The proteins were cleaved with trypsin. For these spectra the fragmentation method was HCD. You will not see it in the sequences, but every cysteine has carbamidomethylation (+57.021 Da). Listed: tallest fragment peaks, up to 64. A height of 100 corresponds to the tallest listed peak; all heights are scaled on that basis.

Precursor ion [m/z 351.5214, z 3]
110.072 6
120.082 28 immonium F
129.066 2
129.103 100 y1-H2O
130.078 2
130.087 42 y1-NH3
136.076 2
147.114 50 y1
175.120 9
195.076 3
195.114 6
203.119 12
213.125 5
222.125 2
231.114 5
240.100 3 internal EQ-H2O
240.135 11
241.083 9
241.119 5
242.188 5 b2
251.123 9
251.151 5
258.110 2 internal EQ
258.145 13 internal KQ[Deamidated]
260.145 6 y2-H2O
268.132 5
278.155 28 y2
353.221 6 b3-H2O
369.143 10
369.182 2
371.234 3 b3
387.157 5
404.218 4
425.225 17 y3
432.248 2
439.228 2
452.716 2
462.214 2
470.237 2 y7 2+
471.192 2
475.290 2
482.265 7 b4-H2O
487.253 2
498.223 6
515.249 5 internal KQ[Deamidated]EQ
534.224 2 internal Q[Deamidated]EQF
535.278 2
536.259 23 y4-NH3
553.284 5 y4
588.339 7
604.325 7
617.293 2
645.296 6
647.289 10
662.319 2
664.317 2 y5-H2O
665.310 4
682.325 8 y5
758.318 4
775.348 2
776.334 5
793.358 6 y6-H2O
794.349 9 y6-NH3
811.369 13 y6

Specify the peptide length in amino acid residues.
A total of 8 residues.

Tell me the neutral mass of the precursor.
Neutral mass = 3 × (m/z − 1.00728) = 1051.542 Da.

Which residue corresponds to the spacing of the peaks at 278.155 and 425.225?
Measured gap 147.070 versus residue mass 147.068: a match to phenylalanine (F).

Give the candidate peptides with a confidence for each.
IKQ[Deamidated]EQFMK
Estimated confidence: 99%

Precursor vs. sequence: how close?
The error is +4.9 ppm relative to the theoretical m/z of 351.5197.

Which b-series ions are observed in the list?
b2 and b3.